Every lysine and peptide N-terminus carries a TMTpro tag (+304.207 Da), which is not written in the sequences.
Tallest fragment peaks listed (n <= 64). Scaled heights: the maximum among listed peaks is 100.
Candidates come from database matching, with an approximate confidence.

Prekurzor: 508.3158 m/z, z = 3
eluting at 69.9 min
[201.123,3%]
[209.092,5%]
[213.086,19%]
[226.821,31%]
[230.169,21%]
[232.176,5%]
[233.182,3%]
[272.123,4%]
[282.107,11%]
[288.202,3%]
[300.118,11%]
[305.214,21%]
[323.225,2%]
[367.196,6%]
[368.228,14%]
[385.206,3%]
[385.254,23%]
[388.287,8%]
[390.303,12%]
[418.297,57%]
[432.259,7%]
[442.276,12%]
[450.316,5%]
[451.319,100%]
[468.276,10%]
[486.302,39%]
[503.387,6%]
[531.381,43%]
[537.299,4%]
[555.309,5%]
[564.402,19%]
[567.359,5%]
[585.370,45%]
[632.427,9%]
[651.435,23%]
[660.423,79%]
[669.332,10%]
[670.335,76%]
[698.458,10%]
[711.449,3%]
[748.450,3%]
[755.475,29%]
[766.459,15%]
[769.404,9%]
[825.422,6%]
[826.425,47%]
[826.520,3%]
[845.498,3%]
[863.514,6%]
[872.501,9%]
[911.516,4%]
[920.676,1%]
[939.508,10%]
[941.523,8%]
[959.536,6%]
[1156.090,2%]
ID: LIEPDSLK, probability 0.90; or IIEPDSLK, probability 0.05
These differ only by I and L, which have the same mass.
Modifications: only the fixed ones; Molecular formula: C57[13C]14H121N11[15N]4O20; Calculated mass: 1521.9263 Da; Precursor mass error: -0.5 ppm; Explained intensity: 50%; Backbone bonds with an ion: 7 of 7; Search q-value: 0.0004; Neutral mass: 1521.926 Da; Order not shown by the fragments: none
Fragment assignments (first sequence): 201.123 = int(SL), 213.086 = int(PD), 282.107 = int(PDS-H2O), 300.118 = int(PDS), 305.214 = tag ion, 390.303 = a1, 418.297 = b1, 432.259 = y5 2+, 451.319 = y1, 503.387 = a2, 531.381 = b2, 564.402 = y2, 632.427 = a3, 651.435 = y3, 660.423 = b3, 748.450 = y4-H2O, 766.459 = y4, 845.498 = y5-H2O, 863.514 = y5, 872.501 = b5, 941.523 = b6-H2O, 959.536 = b6
Probably co-isolated: YSDVGLVTPLR [z=3] - 288.202 = y2, 385.254 = y3, 486.302 = y4, 555.309 = b2, 585.370 = y5, 670.335 = b3, 698.458 = y6, 755.475 = y7, 769.404 = b4, 826.425 = b5, 939.508 = b6

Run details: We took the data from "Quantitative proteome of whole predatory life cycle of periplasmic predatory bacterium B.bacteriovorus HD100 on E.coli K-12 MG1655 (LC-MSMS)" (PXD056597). The sample is from Bdellovibrio bacteriovorus HD100. Conditions of this sample: strain: HD100 and K-12 MG1655; material: cell pellet; genotype: wild type; medium: Ca/HEPES buffer. The peptides come from proteins digested with trypsin. Analysis was carried out on Orbitrap Fusion Lumos.